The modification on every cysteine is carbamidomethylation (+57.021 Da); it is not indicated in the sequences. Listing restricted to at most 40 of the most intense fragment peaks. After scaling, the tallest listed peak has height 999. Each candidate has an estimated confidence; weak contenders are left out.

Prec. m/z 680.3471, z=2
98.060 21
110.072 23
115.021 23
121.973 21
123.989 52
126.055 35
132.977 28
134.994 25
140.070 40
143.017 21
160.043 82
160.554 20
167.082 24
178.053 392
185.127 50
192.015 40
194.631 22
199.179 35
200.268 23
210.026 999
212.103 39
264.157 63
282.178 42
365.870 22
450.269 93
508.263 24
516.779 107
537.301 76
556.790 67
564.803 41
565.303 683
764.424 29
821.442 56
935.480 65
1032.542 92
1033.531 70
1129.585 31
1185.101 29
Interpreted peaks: 185.127 (y1), 282.178 (y2), 450.269 (y4), 537.301 (y5), 764.424 (y7), 821.442 (y8), 935.480 (y9), 1032.542 (y10), 516.779 (y10²⁺), 1129.585 (y11), 565.303 (y11²⁺), 508.263 (y10-NH3²⁺), 556.790 (y11-NH3²⁺)
Top hit: ETPPNGNLSPAPR(+10.01)
Certainty: firm
Also possible: none
Formula: C51[13C]6H92N14[15N]4O20 | Calculated mass: 1358.6818 Da | Mass error: -1.6 ppm | Bond coverage: 9 of 12 | Protein's organism: Homo sapiens

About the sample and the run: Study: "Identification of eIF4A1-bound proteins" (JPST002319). Organism: Homo sapiens. The study identifies proteins bound to the translation initiation factor eIF4A1 in HEK293 cells. Lysates from unlabelled naive cells and heavy-labelled cells expressing SBP-tagged eIF4A1 were subjected to streptavidin pulldown and pooled for a single SILAC LC-MS/MS analysis. Conditions of this sample: strain: HEK293; material: cells; extract: streptavidin pulldown; silac mix: light naive cells vs heavy SBP-tagged eIF4A1-expressing cells. The digest was prepared with trypsin. Instrument used: Q Exactive.